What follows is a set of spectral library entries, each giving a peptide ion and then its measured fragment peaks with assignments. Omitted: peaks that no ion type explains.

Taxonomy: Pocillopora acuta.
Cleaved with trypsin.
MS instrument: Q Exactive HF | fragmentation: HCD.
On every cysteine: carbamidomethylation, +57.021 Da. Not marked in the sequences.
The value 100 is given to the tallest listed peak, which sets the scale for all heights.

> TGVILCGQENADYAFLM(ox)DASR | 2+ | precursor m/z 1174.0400
175.120	75	y1
258.144	100	b3
333.191	34	y3
343.236	31	a4
371.232	34	b4
595.254	32	y5
644.342	34	b6
708.345	39	y6
855.401	57	y7
926.443	31	y8
958.484	31	b9
1072.531	28	b10
1089.507	46	y9
1204.542	50	y10
1389.634	38	y12
1454.668	40	y13-64
1518.666	34	y13
1639.753	73	b15
1703.737	55	y15
1863.810	46	y16
Certainty: firm

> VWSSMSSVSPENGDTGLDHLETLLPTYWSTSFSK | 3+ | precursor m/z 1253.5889
381.213	5	y3
468.247	8	y4
569.304	8	y5
656.328	19	y6
842.405	17	y7
1005.471	10	y8
1106.510	5	y9
1148.587	6	y20^2+
1185.556	6	y10-18
1203.569	100	y10
1291.636	6	y23^2+
1316.653	26	y11
1396.163	7	y25-17^2+
1404.662	37	y25^2+
1429.734	8	y12
1439.669	8	y26-17^2+
1448.181	23	y26^2+
1530.786	13	y13
1659.826	13	y14
1772.922	7	y15
1909.980	7	y16
Certainty: firm